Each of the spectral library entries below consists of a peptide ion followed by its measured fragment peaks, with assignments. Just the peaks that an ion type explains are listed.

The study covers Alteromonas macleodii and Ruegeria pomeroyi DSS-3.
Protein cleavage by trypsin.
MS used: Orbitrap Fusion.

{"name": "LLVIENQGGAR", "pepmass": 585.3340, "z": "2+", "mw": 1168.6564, "mass": [158.092,175.119,199.180,215.139,226.083,227.175,243.109,243.134,244.092,246.157,303.177,326.243,342.204,343.169,360.199,422.717,455.287,471.228,488.257,602.300,713.331,714.320,731.342,827.403,844.426,926.471,943.495,1056.579], "abundance": [28,109,791,29,23,1000,25,51,14,17,33,236,21,22,131,27,17,35,82,371,59,64,780,40,946,34,761,66], "assignment": ["y1-17","y1","a2","internal IE-28","internal EN-18","b2","internal NQ","internal IE","internal EN","y2","y3","b3","internal VIE","y4-17","y4","y8^2+","internal LVIE","y5-17","y5","y6","y7-18","y7-17","y7","y8-17","y8","y9-17","y9","y10"]}
How sure: very high, 99%

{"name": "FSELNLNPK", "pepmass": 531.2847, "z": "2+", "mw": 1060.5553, "mass": [207.113,217.097,226.155,235.107,244.165,339.166,341.182,342.175,346.140,357.176,358.209,471.295,585.336,698.419,827.461,914.493], "abundance": [914,654,193,421,1000,206,242,129,338,169,525,201,469,523,488,654], "assignment": ["a2","b2-18","y2-18","b2","y2","internal ELN-18","y3-17","internal NLN","b3-18","internal ELN","y3","y4","y5","y6","y7","y8"]}
How sure: very high, 99%

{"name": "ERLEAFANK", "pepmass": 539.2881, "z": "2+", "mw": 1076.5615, "mass": [244.129,261.156,269.124,286.151,332.193,528.279,530.778,599.316,718.393,746.383,789.427,817.420,903.470,931.464], "abundance": [442,559,236,213,213,399,319,666,527,1000,780,893,171,543], "assignment": ["y2-17","y2","b2-17","b2","y3","b4","precursor-17^2+","b5","a6","b6","a7","b7","a8","b8"]}
How sure: very high, 98%